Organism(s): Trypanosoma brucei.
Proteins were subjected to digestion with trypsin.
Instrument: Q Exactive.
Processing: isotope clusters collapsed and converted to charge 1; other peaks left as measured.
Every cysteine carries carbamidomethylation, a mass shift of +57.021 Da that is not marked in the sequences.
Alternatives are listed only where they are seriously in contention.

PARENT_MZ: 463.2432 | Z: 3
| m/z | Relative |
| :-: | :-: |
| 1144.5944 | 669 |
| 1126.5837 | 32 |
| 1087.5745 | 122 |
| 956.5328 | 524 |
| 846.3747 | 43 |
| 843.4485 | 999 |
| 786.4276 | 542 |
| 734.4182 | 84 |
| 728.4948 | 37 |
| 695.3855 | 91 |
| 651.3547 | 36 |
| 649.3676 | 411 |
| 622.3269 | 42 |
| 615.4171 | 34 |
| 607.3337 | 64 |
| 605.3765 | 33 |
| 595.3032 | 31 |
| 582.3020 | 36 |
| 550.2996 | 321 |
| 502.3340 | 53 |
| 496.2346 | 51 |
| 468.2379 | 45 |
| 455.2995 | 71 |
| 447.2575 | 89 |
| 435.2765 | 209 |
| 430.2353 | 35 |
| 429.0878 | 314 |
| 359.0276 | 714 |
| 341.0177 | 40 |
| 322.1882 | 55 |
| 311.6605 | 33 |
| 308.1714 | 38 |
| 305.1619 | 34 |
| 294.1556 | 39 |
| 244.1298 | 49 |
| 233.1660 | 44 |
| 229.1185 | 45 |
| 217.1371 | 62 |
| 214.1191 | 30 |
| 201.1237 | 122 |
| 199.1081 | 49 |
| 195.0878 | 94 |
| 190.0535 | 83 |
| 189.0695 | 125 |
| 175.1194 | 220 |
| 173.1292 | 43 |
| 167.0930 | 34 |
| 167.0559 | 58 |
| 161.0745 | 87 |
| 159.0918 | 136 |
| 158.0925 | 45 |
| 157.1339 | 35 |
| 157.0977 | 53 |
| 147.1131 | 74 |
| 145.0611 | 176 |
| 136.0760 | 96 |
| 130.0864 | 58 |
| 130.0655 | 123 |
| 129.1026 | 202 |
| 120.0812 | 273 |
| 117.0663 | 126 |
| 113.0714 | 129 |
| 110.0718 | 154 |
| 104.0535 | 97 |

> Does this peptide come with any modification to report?
No reportable modification.

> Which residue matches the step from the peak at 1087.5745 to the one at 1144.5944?
The step is 57.0199; glycine (G) has residue mass 57.0215 and matches it.

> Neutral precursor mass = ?
It comes to 1386.708 Da, via (m/z − 1.00728) × 3.

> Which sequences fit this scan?
  SGVGMLGHVDLFR [secure, 99%]

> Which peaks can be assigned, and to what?
104.05 immonium M
110.07 immonium H
117.07 a2
120.08 immonium F
129.10 GV-CO internal
145.06 b2
157.10 GV internal
158.09 y1-NH3
161.07 GM-CO internal
167.09 GH-CO internal
175.12 y1
189.07 GM internal
195.09 GH internal
201.12 DL-CO internal
214.12 GVG internal
229.12 DL internal
244.13 b3
294.16 GHV internal
305.16 y2-NH3
308.17 LGH internal
322.19 y2
435.28 y3
550.30 y4
649.37 y5
786.43 y6
843.45 y7
956.53 y8
1087.57 y9
1126.58 y10-H2O
1144.59 y10

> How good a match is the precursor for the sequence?
Against the calculated m/z of 463.2432, the error is 0.0 ppm.

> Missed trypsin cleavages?
Count: 0.